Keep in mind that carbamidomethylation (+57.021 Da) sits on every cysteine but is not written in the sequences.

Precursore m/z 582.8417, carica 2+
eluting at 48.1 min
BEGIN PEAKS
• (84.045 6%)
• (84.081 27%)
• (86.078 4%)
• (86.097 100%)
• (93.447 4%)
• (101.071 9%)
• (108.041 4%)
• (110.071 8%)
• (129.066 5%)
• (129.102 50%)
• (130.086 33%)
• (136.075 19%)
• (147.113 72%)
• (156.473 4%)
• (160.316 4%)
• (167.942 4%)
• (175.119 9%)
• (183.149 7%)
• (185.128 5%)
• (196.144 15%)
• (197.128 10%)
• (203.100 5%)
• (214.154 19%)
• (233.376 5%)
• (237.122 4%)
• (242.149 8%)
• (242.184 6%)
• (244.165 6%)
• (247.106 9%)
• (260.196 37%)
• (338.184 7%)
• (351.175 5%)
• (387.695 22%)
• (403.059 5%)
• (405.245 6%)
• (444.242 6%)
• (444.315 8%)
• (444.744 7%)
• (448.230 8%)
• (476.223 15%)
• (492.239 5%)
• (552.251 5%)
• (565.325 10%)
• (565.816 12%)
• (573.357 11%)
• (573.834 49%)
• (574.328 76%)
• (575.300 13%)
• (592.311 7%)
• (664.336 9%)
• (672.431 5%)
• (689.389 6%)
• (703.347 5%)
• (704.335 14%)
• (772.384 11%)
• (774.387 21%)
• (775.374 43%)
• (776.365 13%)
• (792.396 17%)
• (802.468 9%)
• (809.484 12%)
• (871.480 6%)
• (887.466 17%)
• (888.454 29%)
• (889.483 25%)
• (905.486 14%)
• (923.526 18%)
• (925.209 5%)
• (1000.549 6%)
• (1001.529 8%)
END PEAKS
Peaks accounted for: 147.113 (y1) | 260.196 (y2) | 444.315 (y4) | 573.357 (y5) | 672.431 (y6) | 809.484 (y7) | 405.245 (y7 2+) | 923.526 (y8) | 242.149 (b2) | 592.311 (b5) | 792.396 (b7) | 905.486 (b8) | 129.102 (y1-H2O) | 130.086 (y1-NH3) | 242.184 (y2-H2O) | 338.184 (b3-H2O) | 476.223 (b4-NH3) | 703.347 (b6-H2O) | 704.335 (b6-NH3) | 774.387 (b7-H2O) | 775.374 (b7-NH3) | 387.695 (b7-H2O 2+) | 887.466 (b8-H2O) | 888.454 (b8-NH3) | 444.242 (b8-H2O 2+) | 1000.549 (b9-H2O) | 1001.529 (b9-NH3) | 101.071 (a1) | 214.154 (a2) | 573.834 (parent-H2O 2+) | 574.328 (parent-NH3 2+) | 185.128 (int(AI)) | 351.175 (int(NHV)) | 84.045 (immonium E-H2O) | 84.081 (immonium K-NH3) | 86.097 (immonium L/I) | 110.071 (immonium H)
First choice: QLNHVEAIIK [high]
Mods: none
Precursor error: +2.2 ppm
Bond coverage: 8 of 9
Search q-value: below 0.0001
Species: Bacillus atrophaeus

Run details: The sample was prepared from Bacillus atrophaeus ATCC 9372. Sample details: strain: ATCC 9372; material: spores; extract: SDS-PAGE single band, trypsin digest. The enzyme used for digestion was trypsin. Source instrument: Q Exactive HF.